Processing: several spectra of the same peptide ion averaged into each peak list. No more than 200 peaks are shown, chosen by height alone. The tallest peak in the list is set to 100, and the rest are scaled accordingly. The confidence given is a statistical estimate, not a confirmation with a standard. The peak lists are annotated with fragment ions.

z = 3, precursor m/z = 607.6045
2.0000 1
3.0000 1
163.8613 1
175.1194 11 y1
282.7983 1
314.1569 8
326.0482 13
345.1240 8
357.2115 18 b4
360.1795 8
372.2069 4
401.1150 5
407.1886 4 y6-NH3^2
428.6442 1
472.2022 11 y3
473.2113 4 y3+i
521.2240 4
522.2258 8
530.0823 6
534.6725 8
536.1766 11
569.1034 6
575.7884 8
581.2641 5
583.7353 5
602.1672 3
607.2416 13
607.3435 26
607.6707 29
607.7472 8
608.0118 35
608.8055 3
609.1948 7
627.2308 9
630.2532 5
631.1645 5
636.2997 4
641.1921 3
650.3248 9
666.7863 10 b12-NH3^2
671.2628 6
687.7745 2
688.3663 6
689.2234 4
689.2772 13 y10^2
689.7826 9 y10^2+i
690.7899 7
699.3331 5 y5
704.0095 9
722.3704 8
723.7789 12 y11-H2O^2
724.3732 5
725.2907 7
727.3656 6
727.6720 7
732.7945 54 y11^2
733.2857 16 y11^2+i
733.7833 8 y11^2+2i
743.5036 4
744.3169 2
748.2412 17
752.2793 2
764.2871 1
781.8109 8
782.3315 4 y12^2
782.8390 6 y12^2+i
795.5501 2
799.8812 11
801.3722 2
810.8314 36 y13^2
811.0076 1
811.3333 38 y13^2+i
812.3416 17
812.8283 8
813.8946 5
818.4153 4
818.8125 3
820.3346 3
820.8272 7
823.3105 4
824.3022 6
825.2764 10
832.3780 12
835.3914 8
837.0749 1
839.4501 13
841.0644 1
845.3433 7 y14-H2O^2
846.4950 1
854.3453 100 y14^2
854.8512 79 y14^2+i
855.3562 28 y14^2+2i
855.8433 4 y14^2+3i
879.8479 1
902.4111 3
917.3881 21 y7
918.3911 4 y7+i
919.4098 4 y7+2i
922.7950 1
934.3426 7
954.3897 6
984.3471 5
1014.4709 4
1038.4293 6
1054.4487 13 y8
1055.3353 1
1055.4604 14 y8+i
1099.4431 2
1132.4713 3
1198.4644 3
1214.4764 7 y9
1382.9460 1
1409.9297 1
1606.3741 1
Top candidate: ISGVSYC[+57.0215]HSMQVC[+57.0215]HR [0.99]
Order taken from the database: S9-M10, Q11-V12, C13-H14

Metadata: organism=Zea mays. Which fragmentation method? CID.